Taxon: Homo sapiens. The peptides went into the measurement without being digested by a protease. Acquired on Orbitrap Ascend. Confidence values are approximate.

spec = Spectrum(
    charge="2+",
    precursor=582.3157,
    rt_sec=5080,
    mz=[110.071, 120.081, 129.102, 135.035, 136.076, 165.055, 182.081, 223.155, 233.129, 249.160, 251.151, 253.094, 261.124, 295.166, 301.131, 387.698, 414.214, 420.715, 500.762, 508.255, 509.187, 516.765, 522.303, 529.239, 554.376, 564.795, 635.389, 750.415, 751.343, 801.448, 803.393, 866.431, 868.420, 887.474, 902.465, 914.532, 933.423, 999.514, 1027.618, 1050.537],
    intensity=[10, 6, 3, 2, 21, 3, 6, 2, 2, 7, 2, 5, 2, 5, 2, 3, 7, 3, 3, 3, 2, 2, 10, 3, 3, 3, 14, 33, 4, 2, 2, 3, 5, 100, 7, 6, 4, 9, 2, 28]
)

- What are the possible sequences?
  LYHDIFSRL [0.99]

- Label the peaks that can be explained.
  522.30	y4
635.39	y5
750.42	y6
887.47	y7
1050.54	y8
414.21	b3
529.24	b4
516.77	b8(2+)
508.26	b8-NH3(2+)
249.16	a2
253.09	internal-HD
301.13	internal-YH
110.07	immonium H
120.08	immonium F
136.08	immonium Y
Probable co-eluting peptide: YPVEIHEYL [z=2] - b2 261.12, y2 295.17, y6 803.39, b7 868.42, y7 902.47, y8 999.51